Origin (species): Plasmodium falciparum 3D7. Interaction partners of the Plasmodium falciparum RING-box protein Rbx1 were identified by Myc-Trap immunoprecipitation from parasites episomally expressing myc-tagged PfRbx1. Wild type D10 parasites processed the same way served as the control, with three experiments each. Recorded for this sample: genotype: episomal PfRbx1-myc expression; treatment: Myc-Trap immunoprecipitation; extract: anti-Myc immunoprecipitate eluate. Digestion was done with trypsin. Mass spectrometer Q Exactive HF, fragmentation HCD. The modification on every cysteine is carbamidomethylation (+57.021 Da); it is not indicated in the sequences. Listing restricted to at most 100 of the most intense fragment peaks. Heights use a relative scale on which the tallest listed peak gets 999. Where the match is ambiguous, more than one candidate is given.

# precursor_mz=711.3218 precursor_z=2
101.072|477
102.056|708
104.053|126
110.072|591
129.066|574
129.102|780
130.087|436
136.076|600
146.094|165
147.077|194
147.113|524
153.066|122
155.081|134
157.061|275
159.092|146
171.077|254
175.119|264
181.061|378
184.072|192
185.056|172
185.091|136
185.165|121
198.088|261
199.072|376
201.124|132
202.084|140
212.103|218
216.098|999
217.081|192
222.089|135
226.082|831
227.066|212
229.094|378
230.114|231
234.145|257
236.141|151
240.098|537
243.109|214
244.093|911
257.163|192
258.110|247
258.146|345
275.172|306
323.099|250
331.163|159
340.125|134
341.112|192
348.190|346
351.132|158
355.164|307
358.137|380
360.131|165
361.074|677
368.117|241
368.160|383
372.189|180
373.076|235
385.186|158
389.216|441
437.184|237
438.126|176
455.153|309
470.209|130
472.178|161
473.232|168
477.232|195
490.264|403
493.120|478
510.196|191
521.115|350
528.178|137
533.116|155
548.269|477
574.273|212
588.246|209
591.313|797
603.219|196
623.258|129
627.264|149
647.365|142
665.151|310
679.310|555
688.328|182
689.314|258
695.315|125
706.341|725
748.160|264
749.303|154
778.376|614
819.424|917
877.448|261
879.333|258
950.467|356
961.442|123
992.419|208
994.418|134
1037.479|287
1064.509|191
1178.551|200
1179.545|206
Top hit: NENNMLDTTNQK (confidence 0.99)
Modified residues: none; Monoisotopic mass: 1420.6253 Da; Bond coverage: 10 of 11; Protein match: Thioredoxin-like protein, putative (PF3D7_1419200, Q8ILQ8); Neutral mass: 1420.629 Da
Fragment annotation: 101.072 [imm(Q)]; 102.056 [imm(E)]; 104.053 [imm(M)]; 129.102 [y1-H2O]; 130.087 [y1-NH3]; 147.113 [y1]; 216.098 [a2]; 226.082 [b2-H2O]; 227.066 [b2-NH3]; 244.093 [b2]; 257.163 [y2-H2O]; 258.146 [y2-NH3]; 275.172 [y2]; 340.125 [b3-H2O]; 341.112 [b3-NH3]; 358.137 [b3]; 372.189 [y3-NH3]; 389.216 [y3]; 455.153 [b4-NH3]; 472.178 [b4]; 473.232 [y4-NH3]; 490.264 [y4]; 591.313 [y5]; 603.219 [b5]; 688.328 [y6-H2O]; 689.314 [y6-NH3]; 706.341 [y6]; 819.424 [y7]; 950.467 [y8]; 1064.509 [y9]; 1178.551 [y10]; 1179.545 [y10 13C]